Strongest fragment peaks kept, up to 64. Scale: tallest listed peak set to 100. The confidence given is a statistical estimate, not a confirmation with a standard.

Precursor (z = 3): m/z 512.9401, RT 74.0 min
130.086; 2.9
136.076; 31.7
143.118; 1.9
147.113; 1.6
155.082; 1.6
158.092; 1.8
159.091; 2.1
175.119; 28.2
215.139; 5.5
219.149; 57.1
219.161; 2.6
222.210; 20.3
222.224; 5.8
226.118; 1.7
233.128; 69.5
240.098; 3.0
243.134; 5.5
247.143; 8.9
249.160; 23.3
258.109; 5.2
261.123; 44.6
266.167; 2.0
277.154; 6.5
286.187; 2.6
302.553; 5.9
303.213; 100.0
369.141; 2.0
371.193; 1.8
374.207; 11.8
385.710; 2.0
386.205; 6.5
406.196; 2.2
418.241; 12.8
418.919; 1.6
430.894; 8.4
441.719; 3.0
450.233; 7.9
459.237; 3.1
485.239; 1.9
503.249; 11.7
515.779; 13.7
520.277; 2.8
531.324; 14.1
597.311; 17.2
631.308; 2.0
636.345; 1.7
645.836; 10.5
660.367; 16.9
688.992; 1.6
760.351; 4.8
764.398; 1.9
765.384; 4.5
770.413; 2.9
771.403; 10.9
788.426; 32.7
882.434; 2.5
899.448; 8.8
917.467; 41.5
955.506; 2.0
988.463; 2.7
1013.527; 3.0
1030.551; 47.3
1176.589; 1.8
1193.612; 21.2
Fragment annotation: 175.119 = y1 +R, 303.213 = y2 +K, 418.241 = y3 +D, 531.324 = y4 +L, 266.167 = y4^2, 660.367 = y5 +E, 788.426 = y6 +Q, 917.467 = y7 +E, 459.237 = y7^2, 1030.551 = y8 +L, 515.779 = y8^2, 1193.612 = y9 +Y, 597.311 = y9^2, 645.836 = y10^2 +P, 430.894 = y10^3, 247.143 = b2 +VF, 158.092 = y1-NH3, 286.187 = y2-NH3, 770.413 = y6-H2O, 771.403 = y6-NH3, 385.710 = y6-H2O^2, 386.205 = y6-NH3^2, 899.448 = y7-H2O, 450.233 = y7-H2O^2, 1013.527 = y8-NH3, 1176.589 = y9-NH3, 219.149 = a2, 215.139 = internal LE-CO, 233.128 = internal PY-CO, 240.098 = internal EQ-H2O, 243.134 = internal LE, 249.160 = internal YL-CO, 258.109 = internal EQ, 261.123 = internal PY, 277.154 = internal YL, 371.193 = internal LEQ, 374.207 = internal PYL, 406.196 = internal YLE, 503.249 = internal PYLE, 631.308 = internal PYLEQ, 760.351 = internal PYLEQE, 136.076 = Imm-Y
Candidate peptides:
#1 VFPYLEQELDKR, probability 0.99
Modified residues: none
Chemical formula: C71H109N17O21
Precursor mass error: +0.1 ppm
Intensity explained: 91%
Bond coverage: 10 of 11
Taxon: Cajanus cajan
Order not fixed by the main ion series: V1-F2

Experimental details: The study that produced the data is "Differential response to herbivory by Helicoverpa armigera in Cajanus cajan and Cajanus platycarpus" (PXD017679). The biological material was derived from Cajanus cajan. Sample conditions: material: leaf. Enzymatic digestion was performed using trypsin. Tandem mass spectra were obtained on Q Exactive HF.